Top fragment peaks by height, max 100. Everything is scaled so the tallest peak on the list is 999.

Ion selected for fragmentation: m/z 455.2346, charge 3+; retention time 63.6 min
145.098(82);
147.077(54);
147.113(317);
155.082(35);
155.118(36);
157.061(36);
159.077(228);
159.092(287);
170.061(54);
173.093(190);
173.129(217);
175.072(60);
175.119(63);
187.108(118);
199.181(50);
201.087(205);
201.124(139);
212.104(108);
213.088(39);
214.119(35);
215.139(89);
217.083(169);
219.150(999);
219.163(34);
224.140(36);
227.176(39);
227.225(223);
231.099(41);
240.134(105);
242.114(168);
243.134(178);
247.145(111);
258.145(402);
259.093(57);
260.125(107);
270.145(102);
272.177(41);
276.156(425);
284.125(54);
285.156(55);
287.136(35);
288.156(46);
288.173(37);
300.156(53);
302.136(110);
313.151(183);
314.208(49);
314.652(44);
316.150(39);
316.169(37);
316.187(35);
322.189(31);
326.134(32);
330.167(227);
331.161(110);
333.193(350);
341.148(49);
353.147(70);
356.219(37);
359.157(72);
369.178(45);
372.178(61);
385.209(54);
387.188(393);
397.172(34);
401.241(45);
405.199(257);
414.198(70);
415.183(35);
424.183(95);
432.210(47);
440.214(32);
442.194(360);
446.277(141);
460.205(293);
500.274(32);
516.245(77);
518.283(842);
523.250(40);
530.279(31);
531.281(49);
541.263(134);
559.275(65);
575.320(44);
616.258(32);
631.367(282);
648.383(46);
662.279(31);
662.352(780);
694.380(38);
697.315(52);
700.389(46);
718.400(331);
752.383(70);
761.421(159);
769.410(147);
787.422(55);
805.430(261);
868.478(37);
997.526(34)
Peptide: TGTAEVSSILEEK
Chance of being right: 0.90
Molecular formula: C57H98N14O24 | Calculated monoisotopic mass: 1362.6878 Da | Taxon: Danio rerio | Precursor neutral mass: 1362.682 Da
Fragment assignments: 145.098 int. TA-CO, 147.077 int. SS-CO, 147.113 y1, 155.082 int. TA-H2O, 157.061 int. SS-H2O, 159.077 b2, 173.093 int. TA, 173.129 int. SI-CO, 175.072 int. SS, 187.108 int. VS, 199.181 int. IL-CO, 201.087 int. AE, 201.124 int. SI, 215.139 int. LE-CO, 227.176 int. IL, 231.099 int. EE-CO, 242.114 b3-H2O, 243.134 int. LE, 258.145 y2-H2O, 259.093 int. EE, 260.125 b3, 270.145 int. SSI-H2O, 276.156 y2, 284.125 int. TAE-H2O, 288.156 int. SSI, 300.156 int. AEV, 302.136 int. TAE, 313.151 b4-H2O, 314.208 int. SIL, 316.150 int. EVS, 316.187 y5++, 331.161 b4, 356.219 int. ILE, 359.157 int. GTAE, 372.178 int. LEE, 387.188 y3-H2O, 401.241 int. SSIL, 405.199 y3, 432.210 a5, 442.194 b5-H2O, 460.205 b5, 500.274 y4-H2O, 518.283 y4, 531.281 a6, 541.263 b6-H2O, 559.275 b6, 631.367 y5, 700.389 y6-H2O, 718.400 y6, 787.422 y7-H2O, 805.430 y7

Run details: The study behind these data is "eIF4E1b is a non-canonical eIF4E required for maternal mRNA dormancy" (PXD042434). The sample material stems from Danio rerio. Proteins were subjected to digestion with trypsin. Method used for fragmentation: HCD.